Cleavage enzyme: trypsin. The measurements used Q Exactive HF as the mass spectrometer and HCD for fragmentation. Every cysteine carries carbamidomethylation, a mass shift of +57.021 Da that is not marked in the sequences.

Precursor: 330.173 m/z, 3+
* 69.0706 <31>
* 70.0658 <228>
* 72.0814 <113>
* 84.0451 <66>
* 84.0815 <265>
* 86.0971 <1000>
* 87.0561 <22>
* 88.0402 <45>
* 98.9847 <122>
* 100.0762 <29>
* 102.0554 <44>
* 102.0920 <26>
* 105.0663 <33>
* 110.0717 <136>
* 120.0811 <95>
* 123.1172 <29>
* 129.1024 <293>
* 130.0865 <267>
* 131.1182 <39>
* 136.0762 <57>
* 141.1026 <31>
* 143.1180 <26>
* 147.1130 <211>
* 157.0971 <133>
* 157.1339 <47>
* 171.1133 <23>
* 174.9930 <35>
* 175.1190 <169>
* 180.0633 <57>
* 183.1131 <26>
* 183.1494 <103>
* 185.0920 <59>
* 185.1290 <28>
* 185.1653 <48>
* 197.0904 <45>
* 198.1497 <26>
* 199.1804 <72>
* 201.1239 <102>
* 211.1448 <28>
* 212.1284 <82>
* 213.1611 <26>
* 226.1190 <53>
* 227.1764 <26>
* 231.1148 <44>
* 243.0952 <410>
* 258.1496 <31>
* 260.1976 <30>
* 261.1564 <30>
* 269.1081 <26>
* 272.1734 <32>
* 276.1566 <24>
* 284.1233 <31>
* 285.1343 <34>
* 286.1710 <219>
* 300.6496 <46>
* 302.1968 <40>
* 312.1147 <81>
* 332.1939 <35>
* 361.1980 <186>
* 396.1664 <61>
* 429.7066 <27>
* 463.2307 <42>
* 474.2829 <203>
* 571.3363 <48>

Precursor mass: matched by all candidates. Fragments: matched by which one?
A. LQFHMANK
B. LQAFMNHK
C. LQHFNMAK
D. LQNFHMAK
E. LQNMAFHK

Choice A, LQFHMANK. Matches (b and y ions) = 5 for A, 1 for B, 2 for C, 1 for D and 1 for E.

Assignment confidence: strong, 95%
Ion assignments:
84.0451: immonium Q-NH3
84.0815: immonium K-NH3
86.0971: immonium L/I
87.0561: immonium N
110.0717: immonium H
120.0811: immonium F
129.1024: y1-H2O
130.0865: y1-NH3
147.1130: y1
261.1564: y2
300.6496: y5 2+
332.1939: y3
429.7066: y7-NH3 2+
463.2307: y4